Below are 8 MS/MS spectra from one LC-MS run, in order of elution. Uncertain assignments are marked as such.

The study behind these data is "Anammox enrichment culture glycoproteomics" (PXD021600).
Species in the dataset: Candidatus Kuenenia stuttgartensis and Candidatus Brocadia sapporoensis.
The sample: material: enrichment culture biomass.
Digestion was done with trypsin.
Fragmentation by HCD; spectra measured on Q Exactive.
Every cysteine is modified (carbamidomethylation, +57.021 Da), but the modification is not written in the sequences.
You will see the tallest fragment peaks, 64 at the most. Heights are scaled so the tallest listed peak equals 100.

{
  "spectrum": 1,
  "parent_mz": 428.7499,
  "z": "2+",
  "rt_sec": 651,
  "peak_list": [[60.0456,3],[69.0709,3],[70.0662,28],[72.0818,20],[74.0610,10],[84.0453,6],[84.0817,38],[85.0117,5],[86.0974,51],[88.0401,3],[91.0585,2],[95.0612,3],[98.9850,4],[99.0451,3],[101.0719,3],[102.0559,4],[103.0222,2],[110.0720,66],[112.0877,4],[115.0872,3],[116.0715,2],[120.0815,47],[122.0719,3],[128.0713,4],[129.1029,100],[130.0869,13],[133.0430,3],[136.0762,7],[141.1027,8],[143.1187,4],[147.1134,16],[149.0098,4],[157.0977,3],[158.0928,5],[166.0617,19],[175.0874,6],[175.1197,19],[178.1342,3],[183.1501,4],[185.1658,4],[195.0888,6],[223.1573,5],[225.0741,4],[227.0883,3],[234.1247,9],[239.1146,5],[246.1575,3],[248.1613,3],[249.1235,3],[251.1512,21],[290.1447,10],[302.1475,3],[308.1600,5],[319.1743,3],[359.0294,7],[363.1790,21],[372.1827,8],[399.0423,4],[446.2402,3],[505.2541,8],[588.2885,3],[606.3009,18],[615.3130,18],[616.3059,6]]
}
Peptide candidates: unknown

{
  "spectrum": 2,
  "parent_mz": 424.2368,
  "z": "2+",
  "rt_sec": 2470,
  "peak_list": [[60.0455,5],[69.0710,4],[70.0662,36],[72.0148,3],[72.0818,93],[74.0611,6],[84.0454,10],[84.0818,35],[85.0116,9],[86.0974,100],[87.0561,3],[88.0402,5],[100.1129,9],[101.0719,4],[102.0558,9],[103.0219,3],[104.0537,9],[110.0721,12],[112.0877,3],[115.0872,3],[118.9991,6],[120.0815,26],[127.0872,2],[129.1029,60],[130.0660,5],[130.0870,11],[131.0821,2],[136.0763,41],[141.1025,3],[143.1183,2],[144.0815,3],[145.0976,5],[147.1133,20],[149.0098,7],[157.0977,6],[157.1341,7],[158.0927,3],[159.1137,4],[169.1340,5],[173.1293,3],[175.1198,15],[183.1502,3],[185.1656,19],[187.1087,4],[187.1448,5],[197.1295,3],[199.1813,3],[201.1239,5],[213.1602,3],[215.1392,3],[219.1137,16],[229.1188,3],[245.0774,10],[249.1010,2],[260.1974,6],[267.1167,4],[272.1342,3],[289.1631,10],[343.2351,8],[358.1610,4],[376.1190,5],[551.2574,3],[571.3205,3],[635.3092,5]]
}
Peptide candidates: no reliable match

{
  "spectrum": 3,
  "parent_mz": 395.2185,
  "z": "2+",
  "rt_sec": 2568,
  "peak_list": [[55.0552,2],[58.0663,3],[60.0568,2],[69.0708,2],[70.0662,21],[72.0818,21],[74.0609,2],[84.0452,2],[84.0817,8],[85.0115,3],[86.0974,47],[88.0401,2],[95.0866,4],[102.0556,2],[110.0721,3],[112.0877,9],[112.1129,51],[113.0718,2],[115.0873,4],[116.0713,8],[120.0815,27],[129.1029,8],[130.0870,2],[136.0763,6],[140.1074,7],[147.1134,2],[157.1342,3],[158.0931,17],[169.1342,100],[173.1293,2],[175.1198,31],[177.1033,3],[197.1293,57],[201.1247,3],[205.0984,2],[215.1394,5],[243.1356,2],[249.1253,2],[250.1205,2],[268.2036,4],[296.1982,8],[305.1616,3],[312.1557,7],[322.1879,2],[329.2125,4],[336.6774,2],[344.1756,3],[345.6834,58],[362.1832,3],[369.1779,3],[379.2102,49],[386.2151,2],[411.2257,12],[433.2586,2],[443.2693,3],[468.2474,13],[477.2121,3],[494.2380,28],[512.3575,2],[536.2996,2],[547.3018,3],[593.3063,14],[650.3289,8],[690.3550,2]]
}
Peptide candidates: no confident match

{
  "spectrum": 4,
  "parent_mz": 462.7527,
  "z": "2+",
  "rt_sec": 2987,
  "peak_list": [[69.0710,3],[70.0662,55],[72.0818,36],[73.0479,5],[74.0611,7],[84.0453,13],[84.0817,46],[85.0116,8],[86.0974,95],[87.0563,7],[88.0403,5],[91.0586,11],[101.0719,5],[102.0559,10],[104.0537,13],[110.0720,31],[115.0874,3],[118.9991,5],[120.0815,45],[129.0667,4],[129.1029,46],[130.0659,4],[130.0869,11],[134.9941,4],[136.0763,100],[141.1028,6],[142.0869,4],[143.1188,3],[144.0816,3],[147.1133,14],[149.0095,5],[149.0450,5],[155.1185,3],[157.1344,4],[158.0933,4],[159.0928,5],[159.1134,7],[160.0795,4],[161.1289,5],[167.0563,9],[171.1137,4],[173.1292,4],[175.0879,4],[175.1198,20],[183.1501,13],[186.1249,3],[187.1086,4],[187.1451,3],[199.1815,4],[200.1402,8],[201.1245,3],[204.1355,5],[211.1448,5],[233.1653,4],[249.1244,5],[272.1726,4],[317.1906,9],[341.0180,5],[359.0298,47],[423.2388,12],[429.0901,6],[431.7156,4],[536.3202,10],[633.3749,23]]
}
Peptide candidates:
1. AGYPITFR [65%]
What each peak is: 175.1198 [y1] | 423.2388 [y3] | 536.3202 [y4] | 633.3749 [y5] | 317.1906 [y5^2+] | 129.0667 [b2] | 158.0933 [y1-NH3] | 101.0719 [a2] | 183.1501 [internal-PI-CO] | 211.1448 [internal-PI] | 249.1244 [internal-TF] | 70.0662 [immonium P] | 74.0611 [immonium T] | 86.0974 [immonium L/I] | 120.0815 [immonium F] | 136.0763 [immonium Y]

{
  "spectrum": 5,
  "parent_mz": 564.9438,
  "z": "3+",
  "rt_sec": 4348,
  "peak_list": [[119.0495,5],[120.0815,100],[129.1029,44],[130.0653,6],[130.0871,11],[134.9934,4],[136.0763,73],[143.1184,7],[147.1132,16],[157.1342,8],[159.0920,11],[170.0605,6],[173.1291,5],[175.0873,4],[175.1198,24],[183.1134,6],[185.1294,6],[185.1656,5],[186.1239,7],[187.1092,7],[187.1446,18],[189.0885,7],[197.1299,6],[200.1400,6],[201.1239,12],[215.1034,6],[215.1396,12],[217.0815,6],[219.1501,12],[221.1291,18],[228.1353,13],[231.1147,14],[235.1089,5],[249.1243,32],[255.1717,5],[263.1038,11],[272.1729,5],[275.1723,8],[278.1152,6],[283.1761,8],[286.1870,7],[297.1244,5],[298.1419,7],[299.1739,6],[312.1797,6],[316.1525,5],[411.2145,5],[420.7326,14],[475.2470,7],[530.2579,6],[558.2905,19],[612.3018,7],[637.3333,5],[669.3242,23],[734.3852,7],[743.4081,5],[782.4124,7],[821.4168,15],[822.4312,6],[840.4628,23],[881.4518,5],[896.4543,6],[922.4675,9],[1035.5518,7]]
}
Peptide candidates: unknown

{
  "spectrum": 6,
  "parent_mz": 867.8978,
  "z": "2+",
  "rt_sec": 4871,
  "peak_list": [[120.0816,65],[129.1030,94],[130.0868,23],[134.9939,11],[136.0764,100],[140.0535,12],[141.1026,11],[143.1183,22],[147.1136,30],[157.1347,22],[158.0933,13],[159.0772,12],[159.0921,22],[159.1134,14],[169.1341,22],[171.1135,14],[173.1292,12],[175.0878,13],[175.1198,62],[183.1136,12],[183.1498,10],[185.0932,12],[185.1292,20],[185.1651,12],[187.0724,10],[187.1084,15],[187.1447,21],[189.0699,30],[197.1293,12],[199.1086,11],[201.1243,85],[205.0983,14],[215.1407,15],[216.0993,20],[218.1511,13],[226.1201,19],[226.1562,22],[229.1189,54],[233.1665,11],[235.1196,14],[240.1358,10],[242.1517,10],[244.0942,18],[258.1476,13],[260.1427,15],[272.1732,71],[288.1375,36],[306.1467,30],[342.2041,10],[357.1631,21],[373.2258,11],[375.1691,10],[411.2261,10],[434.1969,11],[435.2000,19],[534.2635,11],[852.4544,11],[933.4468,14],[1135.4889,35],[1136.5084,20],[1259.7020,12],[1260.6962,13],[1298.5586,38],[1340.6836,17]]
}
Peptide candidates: no confident match

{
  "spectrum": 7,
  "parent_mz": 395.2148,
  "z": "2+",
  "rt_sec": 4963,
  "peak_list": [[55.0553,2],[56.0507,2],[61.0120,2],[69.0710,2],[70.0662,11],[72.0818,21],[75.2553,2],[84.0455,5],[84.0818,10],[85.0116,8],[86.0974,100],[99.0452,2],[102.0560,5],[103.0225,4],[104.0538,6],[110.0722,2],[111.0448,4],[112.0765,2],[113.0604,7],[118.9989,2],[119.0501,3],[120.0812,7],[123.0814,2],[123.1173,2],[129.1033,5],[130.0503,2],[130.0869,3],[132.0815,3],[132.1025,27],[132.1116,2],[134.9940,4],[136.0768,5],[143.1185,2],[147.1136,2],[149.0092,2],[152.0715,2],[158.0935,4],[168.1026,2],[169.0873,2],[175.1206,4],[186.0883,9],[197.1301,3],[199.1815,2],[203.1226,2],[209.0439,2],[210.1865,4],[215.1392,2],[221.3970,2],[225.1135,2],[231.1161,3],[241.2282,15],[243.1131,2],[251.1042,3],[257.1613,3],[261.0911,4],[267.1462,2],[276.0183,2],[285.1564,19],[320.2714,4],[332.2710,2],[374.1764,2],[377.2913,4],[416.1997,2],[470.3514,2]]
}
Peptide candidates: unknown

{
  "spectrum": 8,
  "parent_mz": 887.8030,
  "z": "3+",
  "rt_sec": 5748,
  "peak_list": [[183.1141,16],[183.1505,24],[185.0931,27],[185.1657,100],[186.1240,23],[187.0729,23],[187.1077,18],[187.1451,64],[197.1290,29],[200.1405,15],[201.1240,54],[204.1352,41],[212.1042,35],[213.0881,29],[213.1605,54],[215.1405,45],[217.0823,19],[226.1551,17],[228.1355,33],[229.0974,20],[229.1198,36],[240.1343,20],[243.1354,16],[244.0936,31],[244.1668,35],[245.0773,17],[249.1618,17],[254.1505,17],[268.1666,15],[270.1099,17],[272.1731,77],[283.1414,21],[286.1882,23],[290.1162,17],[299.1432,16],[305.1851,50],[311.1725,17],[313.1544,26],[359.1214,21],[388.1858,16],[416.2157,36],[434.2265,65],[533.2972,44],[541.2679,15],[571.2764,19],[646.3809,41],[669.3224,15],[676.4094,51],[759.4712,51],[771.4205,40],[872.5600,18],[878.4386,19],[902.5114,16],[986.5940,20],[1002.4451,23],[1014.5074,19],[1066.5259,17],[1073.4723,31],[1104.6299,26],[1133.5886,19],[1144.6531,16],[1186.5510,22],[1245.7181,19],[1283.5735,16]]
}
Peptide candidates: no peptide assigned